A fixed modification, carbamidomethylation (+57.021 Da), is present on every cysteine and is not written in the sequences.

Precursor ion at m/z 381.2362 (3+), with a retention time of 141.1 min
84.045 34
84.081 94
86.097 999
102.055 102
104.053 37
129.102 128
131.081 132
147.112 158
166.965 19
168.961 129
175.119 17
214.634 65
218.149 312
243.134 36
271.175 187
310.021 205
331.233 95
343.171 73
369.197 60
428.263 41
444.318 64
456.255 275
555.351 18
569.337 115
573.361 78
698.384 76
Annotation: immonium E-H2O 84.045, immonium K-NH3 84.081, immonium L/I 86.097, immonium E 102.055, y1-H2O 129.102, y1 147.112, y2 218.149, internal-EL 243.134, y3 331.233, b3 343.171, a4 428.263, y4 444.318, b4 456.255, y5-H2O 555.351, b5 569.337, y5 573.361, b6 698.384
Assignment: GRELLELIAK
Chance of being right: 0.99
Elemental formula: C51H92N14O15; Calculated mass: 1140.6867 Da; Intensity explained: 76%; Cleavages seen: 7 of 9; Observed mass: 1140.687 Da; Order not shown by the fragments: G1-E3

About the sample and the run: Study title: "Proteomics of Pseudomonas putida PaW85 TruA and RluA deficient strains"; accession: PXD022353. Source organism: Pseudomonas putida KT2440. Experimental condition: strain: PaW85 (KT2440 isogenic); material: whole cells; genotype: wild type; medium: M9 glucose + casamino acids; time: mid-log phase. Cleaved with trypsin. These spectra were measured on LTQ Orbitrap XL.